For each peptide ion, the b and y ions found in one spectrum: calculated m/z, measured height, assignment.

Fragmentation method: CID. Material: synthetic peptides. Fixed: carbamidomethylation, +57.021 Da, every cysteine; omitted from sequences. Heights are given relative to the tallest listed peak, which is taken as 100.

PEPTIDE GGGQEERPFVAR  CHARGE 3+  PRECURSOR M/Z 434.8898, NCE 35
{172.072, 4} [b_3+] {175.119, 2} [y_1+] {246.156, 3} [y_2+] {295.176, 16} [y_5++] {300.130, 13} [b_4+]
{345.224, 7} [y_3+] {357.662, 13} [b_7++] {373.227, 41} [y_6++] {406.188, 4} [b_8++] {429.173, 11} [b_5+]
{437.748, 9} [y_7++] {479.723, 4} [b_9++] {492.293, 5} [y_4+] {502.270, 100} [y_8++] {529.257, 2} [b_10++]
{558.215, 7} [b_6+] {566.299, 22} [y_9++] {589.346, 33} [y_5+] {594.810, 70} [y_10++] {714.317, 5} [b_7+]

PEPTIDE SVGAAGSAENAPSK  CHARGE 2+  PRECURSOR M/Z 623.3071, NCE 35
{187.108, 4} [b_2+] {244.129, 11} [b_3+] {315.166, 12} [b_4+] {331.198, 49} [y_3+] {386.203, 19} [b_5+]
{402.235, 12} [y_4+] {443.225, 8} [b_6+] {466.228, 5} [y_10++] {501.746, 4} [y_11++] {516.278, 15} [y_5+]
{530.257, 77} [b_7+] {579.791, 10} [y_13++] {601.294, 59} [b_8+] {645.320, 30} [y_6+] {716.357, 33} [y_7+]
{730.337, 10} [b_9+] {803.389, 30} [y_8+] {844.380, 8} [b_10+] {860.411, 100} [y_9+] {915.417, 38} [b_11+]
{931.448, 53} [y_10+] {1002.485, 3} [y_11+] {1012.469, 3} [b_12+] {1059.506, 30} [y_12+] {1099.501, 3} [b_13+]

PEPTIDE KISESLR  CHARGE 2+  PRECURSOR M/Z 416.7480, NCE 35
{175.119, 3} [y_1+] {242.186, 6} [b_2+] {329.218, 1} [b_3+] {375.235, 9} [y_3+] {458.261, 1} [b_4+]
{504.278, 5} [y_4+] {591.310, 100} [y_5+] {658.377, 1} [b_6+] {704.394, 60} [y_6+]

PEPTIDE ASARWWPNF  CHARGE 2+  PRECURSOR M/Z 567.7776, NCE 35
{280.129, 3} [y_2+] {377.182, 64} [y_3+] {386.215, 5} [b_4+] {428.217, 9} [b_7++] {453.224, 2} [y_6++]
{485.238, 33} [b_8++] {488.743, 2} [y_7++] {532.259, 6} [y_8++] {749.341, 3} [y_5+] {758.373, 100} [b_6+]
{855.426, 1} [b_7+] {905.442, 1} [y_6+] {969.469, 4} [b_8+]